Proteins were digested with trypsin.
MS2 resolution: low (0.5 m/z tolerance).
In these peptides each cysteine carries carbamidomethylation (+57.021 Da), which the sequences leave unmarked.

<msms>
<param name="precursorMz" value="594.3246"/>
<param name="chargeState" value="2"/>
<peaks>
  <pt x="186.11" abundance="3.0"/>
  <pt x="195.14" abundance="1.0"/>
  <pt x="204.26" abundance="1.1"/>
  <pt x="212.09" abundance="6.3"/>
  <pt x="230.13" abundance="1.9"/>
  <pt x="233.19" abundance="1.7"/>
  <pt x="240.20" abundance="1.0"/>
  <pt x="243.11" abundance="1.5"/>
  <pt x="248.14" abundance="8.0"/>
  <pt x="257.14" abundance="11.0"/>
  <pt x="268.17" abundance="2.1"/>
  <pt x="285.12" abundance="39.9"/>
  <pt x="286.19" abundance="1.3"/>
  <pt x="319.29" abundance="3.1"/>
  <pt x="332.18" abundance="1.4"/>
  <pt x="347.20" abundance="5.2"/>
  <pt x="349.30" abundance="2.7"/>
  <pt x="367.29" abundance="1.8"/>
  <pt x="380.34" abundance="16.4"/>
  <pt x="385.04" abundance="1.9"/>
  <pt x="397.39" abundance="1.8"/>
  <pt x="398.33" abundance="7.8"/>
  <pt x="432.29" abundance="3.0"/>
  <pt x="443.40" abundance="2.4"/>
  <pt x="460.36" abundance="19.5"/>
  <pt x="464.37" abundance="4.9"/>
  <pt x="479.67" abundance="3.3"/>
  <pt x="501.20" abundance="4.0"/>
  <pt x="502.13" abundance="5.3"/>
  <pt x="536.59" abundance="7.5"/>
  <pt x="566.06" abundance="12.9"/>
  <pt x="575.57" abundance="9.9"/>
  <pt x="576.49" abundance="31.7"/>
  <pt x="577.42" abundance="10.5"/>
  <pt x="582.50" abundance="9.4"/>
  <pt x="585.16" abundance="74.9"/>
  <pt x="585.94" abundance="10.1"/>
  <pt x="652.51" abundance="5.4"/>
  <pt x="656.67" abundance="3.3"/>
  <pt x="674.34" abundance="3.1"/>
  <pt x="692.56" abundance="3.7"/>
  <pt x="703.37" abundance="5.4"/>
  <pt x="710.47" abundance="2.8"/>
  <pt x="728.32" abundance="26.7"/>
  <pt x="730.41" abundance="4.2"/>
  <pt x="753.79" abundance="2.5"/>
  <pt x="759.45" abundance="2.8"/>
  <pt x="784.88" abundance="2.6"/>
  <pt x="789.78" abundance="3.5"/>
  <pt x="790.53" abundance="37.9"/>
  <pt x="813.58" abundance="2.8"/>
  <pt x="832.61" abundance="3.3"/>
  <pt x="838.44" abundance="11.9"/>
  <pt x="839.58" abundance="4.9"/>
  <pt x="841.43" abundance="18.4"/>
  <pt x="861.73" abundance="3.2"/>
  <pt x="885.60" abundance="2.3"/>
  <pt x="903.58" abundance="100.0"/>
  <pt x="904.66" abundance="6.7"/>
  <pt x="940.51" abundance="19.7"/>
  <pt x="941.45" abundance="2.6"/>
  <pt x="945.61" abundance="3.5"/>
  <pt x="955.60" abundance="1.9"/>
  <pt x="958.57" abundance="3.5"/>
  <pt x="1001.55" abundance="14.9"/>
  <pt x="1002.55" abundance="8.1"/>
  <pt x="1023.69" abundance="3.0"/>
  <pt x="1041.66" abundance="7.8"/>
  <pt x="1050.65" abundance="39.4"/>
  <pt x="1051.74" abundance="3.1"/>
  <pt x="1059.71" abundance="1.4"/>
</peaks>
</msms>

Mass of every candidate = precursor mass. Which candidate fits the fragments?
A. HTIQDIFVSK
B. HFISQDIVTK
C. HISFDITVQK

Answer: B
The number of matched b and y ions is 2 for A, 14 for B and 3 for C.

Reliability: 99%
Ions assigned: 248.14 y2; 257.14 a2; 285.12 b2; 347.20 y3; 380.34 b3-H2O; 398.33 b3; 460.36 y4; 575.57 y5; 585.16 p-H2O²⁺; 703.37 y6; 710.47 b6-H2O; 728.32 b6; 790.53 y7; 841.43 b7; 885.60 y8-H2O; 903.58 y8; 904.66 y8 M+1; 940.51 b8; 941.45 b8 M+1; 1023.69 b9-H2O; 1041.66 b9; 1050.65 y9; 1051.74 y9 M+1